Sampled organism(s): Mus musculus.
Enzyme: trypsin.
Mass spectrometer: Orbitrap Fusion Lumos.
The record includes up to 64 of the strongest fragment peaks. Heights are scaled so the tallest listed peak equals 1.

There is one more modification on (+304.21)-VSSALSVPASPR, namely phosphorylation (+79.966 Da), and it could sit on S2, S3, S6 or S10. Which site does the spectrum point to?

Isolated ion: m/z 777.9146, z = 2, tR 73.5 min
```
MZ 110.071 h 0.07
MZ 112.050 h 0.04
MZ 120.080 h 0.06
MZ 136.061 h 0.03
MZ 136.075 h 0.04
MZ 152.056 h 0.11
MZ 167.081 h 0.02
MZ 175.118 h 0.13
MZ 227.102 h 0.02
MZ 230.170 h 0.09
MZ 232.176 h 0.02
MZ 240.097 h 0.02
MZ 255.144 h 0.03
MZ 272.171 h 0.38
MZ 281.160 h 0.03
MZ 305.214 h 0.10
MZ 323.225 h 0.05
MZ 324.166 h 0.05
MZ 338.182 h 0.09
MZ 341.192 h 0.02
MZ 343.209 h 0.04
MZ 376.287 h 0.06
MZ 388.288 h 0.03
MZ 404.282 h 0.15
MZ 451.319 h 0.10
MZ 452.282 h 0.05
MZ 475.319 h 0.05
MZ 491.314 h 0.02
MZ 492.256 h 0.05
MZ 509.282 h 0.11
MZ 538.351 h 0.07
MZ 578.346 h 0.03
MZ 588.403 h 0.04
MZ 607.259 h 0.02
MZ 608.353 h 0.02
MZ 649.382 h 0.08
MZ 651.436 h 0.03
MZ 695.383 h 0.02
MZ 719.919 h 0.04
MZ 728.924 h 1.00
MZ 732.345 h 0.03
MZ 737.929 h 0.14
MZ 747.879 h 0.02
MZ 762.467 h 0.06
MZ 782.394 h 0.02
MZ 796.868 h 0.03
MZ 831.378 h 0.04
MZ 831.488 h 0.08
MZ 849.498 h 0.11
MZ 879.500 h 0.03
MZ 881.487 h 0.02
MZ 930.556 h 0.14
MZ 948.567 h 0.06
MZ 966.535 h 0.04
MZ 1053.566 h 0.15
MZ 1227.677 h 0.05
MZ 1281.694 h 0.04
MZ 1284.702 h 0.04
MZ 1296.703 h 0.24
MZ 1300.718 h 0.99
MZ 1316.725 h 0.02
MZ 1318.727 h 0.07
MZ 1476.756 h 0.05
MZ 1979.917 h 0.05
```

ion(s): y(5) at 607.259, b(6) at 849.498 and b(7) at 948.567 | fits: S10 | does not fit: S6. S10 fits b(4) at 649.382, b(6) at 849.498 and b(7) at 948.567; the alternative, S3, fails to. There is a fit between b(4) at 649.382, b(6) at 849.498 and b(7) at 948.567 and S10, and none between b(4) at 649.382, b(6) at 849.498 and b(7) at 948.567 and S2. Assigned site S10: (+304.21)-VSSALSVPAS(+79.97)PR.

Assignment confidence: almost certain, 99%
Peaks accounted for:
175.118	y(1)
255.144	y(2)-NH3
272.171	y(2)
305.214	tag ion
341.192	y(3)-H3PO4
376.287	a(1)
404.282	b(1)
491.314	b(2)
509.282	y(5)-H3PO4
578.346	b(3)
607.259	y(5)
608.353	y(6)-H3PO4
649.382	b(4)
695.383	y(7)-H3PO4
728.924	p-H3PO4^2
762.467	b(5)
831.488	b(6)-H2O
849.498	b(6)
879.500	y(9)-H3PO4
930.556	b(7)-H2O
948.567	b(7)
966.535	y(10)-H3PO4
1053.566	y(11)-H3PO4